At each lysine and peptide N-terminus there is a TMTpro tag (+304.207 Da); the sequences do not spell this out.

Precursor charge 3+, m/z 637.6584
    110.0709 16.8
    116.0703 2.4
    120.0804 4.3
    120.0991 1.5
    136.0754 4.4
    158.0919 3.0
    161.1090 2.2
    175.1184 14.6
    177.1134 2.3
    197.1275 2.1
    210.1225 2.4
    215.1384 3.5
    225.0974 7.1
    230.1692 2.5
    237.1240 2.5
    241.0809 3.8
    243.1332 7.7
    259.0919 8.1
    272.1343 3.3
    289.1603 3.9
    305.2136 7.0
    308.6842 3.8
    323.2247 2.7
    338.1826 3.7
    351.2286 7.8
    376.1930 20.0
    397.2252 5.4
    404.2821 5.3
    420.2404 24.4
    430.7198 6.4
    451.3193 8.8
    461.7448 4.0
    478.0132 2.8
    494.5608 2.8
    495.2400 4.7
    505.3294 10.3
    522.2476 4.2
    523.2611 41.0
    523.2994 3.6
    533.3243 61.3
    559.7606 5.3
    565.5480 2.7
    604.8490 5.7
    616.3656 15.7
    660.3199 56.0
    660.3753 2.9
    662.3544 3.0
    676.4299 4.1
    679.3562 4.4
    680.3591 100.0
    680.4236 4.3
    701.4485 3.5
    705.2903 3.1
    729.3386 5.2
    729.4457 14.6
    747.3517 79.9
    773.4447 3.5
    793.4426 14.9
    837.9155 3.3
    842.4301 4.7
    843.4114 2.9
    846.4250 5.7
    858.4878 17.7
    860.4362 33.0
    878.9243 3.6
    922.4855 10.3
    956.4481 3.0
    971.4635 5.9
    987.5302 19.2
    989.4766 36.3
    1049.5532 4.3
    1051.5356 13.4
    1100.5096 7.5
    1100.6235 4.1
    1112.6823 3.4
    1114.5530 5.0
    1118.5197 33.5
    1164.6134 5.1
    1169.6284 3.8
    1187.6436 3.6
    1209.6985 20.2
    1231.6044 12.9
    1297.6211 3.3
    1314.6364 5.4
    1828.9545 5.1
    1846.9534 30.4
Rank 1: DIM(+15.99)IEELSHFSNR
Match probability: 0.99
Molecular formula: C76[13C]7H132N20[15N]2O27S; Explained intensity: 79%; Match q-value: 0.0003; Source protein: Myozenin-2 (Myoz2, Q9JJW5); Protein positions: 41-53; Organism: Mus musculus
Ions assigned: 110.0709 = immonium H, 120.0804 = immonium F, 158.0919 = y1-NH3, 175.1184 = y1, 215.1384 = IE-CO internal, 225.0974 = SH internal, 241.0809 = EE-H2O internal, 243.1332 = IE internal, 259.0919 = EE internal, 272.1343 = y2-NH3, 289.1603 = y2, 305.2136 = intact tag, 338.1826 = LSH internal, 376.1930 = y3, 420.2404 = b1, 430.7198 = y7^2, 495.2400 = y8^2, 505.3294 = a2, 523.2611 = y4, 533.3243 = b2, 559.7606 = y9^2, 616.3656 = b3-CH4SO, 660.3199 = y5, 662.3544 = b3-H2O, 680.3591 = b3, 729.3386 = y6-H2O, 729.4457 = b4-CH4SO, 747.3517 = y6, 793.4426 = b4, 842.4301 = y7-H2O, 843.4114 = y7-NH3, 858.4878 = b5-CH4SO, 860.4362 = y7, 922.4855 = b5, 971.4635 = y8-H2O, 987.5302 = b6-CH4SO, 989.4766 = y8, 1051.5356 = b6, 1100.5096 = y9-H2O, 1118.5197 = y9, 1164.6134 = b7, 1187.6436 = b8-CH4SO, 1231.6044 = y10, 1314.6364 = y11-CH4SO

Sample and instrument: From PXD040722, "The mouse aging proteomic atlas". The sample was taken from Mus musculus. Conditions of this sample: strain: C57BL/6J; genotype: wild type; mixed in run: ages 6, 15, 24 and 30 months. The peptides result from digestion with trypsin. Instrument for these spectra: Orbitrap Fusion Lumos.